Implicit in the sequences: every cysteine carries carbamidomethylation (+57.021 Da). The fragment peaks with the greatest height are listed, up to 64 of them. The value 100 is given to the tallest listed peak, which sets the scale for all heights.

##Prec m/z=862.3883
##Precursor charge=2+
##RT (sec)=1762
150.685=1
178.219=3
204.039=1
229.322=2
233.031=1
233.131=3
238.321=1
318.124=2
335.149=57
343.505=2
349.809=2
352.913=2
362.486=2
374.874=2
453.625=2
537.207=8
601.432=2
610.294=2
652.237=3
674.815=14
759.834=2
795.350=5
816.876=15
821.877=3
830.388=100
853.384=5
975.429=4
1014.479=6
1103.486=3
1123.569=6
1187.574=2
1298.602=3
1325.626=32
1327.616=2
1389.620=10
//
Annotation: y2 (335.15); y4 (537.21); y5 (652.24); y10^2+ (610.29); y11^2+ (674.82); b10 (1187.57); b12 (1389.62); y2-NH3 (318.12); y8-NH3 (975.43); y9-NH3 (1103.49); b10-CH4SO (1123.57); b12-CH4SO (1325.63); a2 (233.13); precursor-CH4SO^2+ (830.39); precursor-H2O^2+ (853.38)
Proposed peptide: M[Oxidation]LDEVQALRDSDCR
Confidence: 90%
Competing matches: none close
Modified residues: oxidation on M1; Calculated monoisotopic mass: 1722.7665 Da; Mass error: -2.6 ppm; Bond coverage: 5 of 13; Order not fixed by the main ion series: M1-D3, V5-R9, S11-D12, C13-R14

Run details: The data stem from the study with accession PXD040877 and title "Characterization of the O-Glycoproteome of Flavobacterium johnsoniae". organism=Flavobacterium johnsoniae UW101. Experimental condition: strain: UW101; extract: SDS-PAGE gel bands, trypsin digest. Digested with trypsin. Spectrometer: Orbitrap Fusion Lumos.